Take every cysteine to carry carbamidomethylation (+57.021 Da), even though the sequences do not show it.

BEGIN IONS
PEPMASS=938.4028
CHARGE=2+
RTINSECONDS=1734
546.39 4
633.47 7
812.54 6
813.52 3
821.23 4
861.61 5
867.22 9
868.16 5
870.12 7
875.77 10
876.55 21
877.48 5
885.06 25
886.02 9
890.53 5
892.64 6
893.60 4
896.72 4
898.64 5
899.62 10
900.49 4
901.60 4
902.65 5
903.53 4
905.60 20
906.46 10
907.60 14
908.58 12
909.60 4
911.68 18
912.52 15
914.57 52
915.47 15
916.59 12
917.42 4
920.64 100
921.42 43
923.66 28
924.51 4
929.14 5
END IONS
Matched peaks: nothing assigned
First choice: no confident match

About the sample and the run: Sample from Mycobacterium tuberculosis variant bovis BCG. Conditions of this sample: strain: BCG; material: membrane vesicles; extract: SDS-PAGE in-gel tryptic digest. Digestion enzyme: trypsin. MS used: LTQ Orbitrap Velos Pro. MS2 resolution: low (0.5 m/z tolerance).